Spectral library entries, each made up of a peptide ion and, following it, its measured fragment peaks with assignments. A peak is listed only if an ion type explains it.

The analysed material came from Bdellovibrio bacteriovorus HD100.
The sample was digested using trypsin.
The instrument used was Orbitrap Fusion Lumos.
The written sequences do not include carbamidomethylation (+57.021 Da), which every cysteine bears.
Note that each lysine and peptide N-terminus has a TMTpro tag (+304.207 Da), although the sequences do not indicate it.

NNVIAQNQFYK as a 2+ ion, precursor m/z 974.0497
m/z: 305.215, y: 412, ann: tag ion
m/z: 419.258, y: 389, ann: b1
m/z: 451.320, y: 694, ann: y1
m/z: 505.302, y: 169, ann: a2
m/z: 533.300, y: 519, ann: b2
m/z: 604.372, y: 516, ann: a3
m/z: 614.383, y: 585, ann: y2
m/z: 632.368, y: 1000, ann: b3
m/z: 745.457, y: 958, ann: b4
m/z: 761.450, y: 334, ann: y3
m/z: 816.491, y: 580, ann: b5
m/z: 889.506, y: 194, ann: y4
m/z: 944.543, y: 476, ann: b6
m/z: 965.539, y: 398, ann: parent-NH3^2+
m/z: 1003.549, y: 295, ann: y5
m/z: 1058.597, y: 195, ann: b7
m/z: 1131.606, y: 238, ann: y6
m/z: 1185.629, y: 243, ann: y7-NH3
m/z: 1202.646, y: 772, ann: y7
m/z: 1315.735, y: 404, ann: y8
m/z: 1333.722, y: 282, ann: b9
Estimated confidence: 0.99

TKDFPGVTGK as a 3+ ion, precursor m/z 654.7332
m/z: 254.150, y: 34, ann: internal PGV
m/z: 305.214, y: 122, ann: tag ion
m/z: 406.262, y: 69, ann: b1
m/z: 419.787, y: 29, ann: b2^2+
m/z: 431.769, y: 58, ann: y6^2+
m/z: 451.319, y: 160, ann: y1
m/z: 477.299, y: 1000, ann: b3^2+
m/z: 508.341, y: 273, ann: y2
m/z: 550.833, y: 400, ann: b4^2+
m/z: 599.360, y: 38, ann: b5^2+
m/z: 609.389, y: 459, ann: y3
m/z: 627.870, y: 274, ann: b6^2+
m/z: 677.404, y: 168, ann: b7^2+
m/z: 708.463, y: 71, ann: y4
m/z: 727.930, y: 65, ann: b8^2+
m/z: 765.480, y: 144, ann: y5
m/z: 778.966, y: 60, ann: y9^2+
m/z: 792.454, y: 71, ann: internal KDFP
m/z: 862.531, y: 618, ann: y6
m/z: 953.591, y: 203, ann: b3
m/z: 1009.600, y: 326, ann: y7
m/z: 1072.666, y: 66, ann: a4
m/z: 1100.659, y: 84, ann: b4
m/z: 1124.625, y: 63, ann: y8
m/z: 1254.738, y: 32, ann: b6
m/z: 1325.804, y: 30, ann: a7
m/z: 1353.808, y: 45, ann: b7
m/z: 1454.857, y: 29, ann: b8
Estimated confidence: 0.99

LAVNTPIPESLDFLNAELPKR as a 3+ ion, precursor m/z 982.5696
m/z: 305.214, y: 147, ann: tag ion
m/z: 313.149, y: 68, ann: internal NTP
m/z: 314.133, y: 132, ann: internal PES
m/z: 390.302, y: 215, ann: a1
m/z: 409.282, y: 77, ann: y4^2+
m/z: 418.298, y: 715, ann: b1
m/z: 489.334, y: 712, ann: b2
m/z: 542.243, y: 273, ann: internal PESLD
m/z: 566.341, y: 75, ann: y7^2+
m/z: 588.404, y: 711, ann: b3
m/z: 687.444, y: 150, ann: y3-NH3
m/z: 689.310, y: 73, ann: internal PESLDF
m/z: 696.419, y: 387, ann: y9^2+
m/z: 702.445, y: 744, ann: b4
m/z: 704.471, y: 258, ann: y3
m/z: 775.498, y: 117, ann: a5
m/z: 785.478, y: 202, ann: b5-H2O
m/z: 803.492, y: 686, ann: b5
m/z: 817.555, y: 217, ann: y4
m/z: 853.988, y: 98, ann: y12^2+
m/z: 854.494, y: 159, ann: y12^2+ iso1
m/z: 946.600, y: 229, ann: y5
m/z: 967.035, y: 642, ann: y14^2+
m/z: 967.539, y: 1000, ann: y14^2+ iso1
m/z: 976.893, y: 172, ann: parent-NH3^3+
m/z: 1013.630, y: 752, ann: b7
m/z: 1017.640, y: 180, ann: y6
m/z: 1072.106, y: 172, ann: y16^2+
m/z: 1122.638, y: 195, ann: y17^2+
m/z: 1131.673, y: 284, ann: y7
m/z: 1171.141, y: 82, ann: y18-NH3^2+
m/z: 1244.758, y: 238, ann: y8
m/z: 1391.819, y: 162, ann: y9
m/z: 1392.816, y: 265, ann: y9 iso1
m/z: 1506.854, y: 148, ann: y10
m/z: 1619.949, y: 90, ann: y11
m/z: 1706.977, y: 74, ann: y12
m/z: 1933.079, y: 590, ann: y14
m/z: 2143.183, y: 114, ann: y16
Estimated confidence: 0.99